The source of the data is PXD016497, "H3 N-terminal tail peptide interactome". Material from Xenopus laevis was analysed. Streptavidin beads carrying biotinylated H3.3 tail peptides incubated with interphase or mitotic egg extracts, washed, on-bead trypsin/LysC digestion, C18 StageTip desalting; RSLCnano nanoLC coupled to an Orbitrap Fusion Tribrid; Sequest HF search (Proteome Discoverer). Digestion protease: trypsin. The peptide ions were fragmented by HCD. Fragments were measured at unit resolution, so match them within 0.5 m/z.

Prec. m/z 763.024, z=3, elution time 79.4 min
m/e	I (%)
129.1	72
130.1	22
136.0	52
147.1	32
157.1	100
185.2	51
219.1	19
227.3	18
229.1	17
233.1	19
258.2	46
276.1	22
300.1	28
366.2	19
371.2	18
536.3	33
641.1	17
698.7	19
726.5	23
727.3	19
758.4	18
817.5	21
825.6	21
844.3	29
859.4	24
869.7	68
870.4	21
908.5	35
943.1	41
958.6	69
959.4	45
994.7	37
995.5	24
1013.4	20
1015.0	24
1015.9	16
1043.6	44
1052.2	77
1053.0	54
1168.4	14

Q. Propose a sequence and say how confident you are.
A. ALDCFSQAASEVEREDFLEK
How sure: 0.99

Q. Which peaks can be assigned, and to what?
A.
- 147.1: y(1) +K
- 276.1: y(2) +E
- 536.3: y(4) +FL
- 726.5: y(12)^2
- 869.7: y(15)^2 +SQA
- 943.1: y(16)^2 +F
- 994.7: y(17)^2 +C
- 1052.2: y(18)^2 +D
- 185.2: b(2) +AL
- 300.1: b(3) +D
- 129.1: y(1)-18
- 258.2: y(2)-18
- 371.2: y(3)-18
- 157.1: a(2)

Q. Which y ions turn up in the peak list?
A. y1, y2, y4, y12, y15, y16, y17 and y18.

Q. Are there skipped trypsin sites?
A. 1; cleavage was missed after R14.

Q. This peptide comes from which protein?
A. Nuclear pore complex protein Nup160 (XELAEV_18021930mg, A0A974HN51), residues 922 to 941; it is shared, with other genes numbering 1.